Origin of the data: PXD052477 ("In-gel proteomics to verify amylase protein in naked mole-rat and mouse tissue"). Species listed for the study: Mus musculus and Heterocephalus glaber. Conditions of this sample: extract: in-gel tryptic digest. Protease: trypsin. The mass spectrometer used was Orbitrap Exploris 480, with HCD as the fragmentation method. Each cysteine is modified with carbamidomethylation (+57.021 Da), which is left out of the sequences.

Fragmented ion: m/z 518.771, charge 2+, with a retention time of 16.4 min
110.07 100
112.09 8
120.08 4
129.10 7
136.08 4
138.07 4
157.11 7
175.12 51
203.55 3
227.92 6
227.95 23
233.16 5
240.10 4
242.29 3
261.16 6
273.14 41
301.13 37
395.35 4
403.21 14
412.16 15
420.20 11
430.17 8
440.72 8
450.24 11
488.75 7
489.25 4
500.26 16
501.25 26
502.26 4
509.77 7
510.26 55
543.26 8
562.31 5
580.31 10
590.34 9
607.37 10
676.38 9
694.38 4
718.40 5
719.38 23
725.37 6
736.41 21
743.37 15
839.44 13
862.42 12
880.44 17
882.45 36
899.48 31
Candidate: HYELYRR
Confidence: 99%
Alternative assignments: none close
Molecular formula: C47H69N15O12 | Calculated monoisotopic mass: 1035.5250 Da | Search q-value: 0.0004 | Precursor neutral mass: 1035.527 Da | Residues the ladder does not order: Y5-R6
Fragment matches: immonium H at 110.07; immonium R-17 at 112.09; immonium Y at 136.08; y1-18 at 157.11; y1 at 175.12; a2 at 273.14; b2 at 301.13; b3-18 at 412.16; b3 at 430.17; y6^2 at 450.24; parent-18^2 at 509.77; parent-17^2 at 510.26; b4 at 543.26; y4-17 at 590.34; y4 at 607.37; y5-18 at 718.40; y5-17 at 719.38; y5 at 736.41; b6 at 862.42; y6-17 at 882.45; y6 at 899.48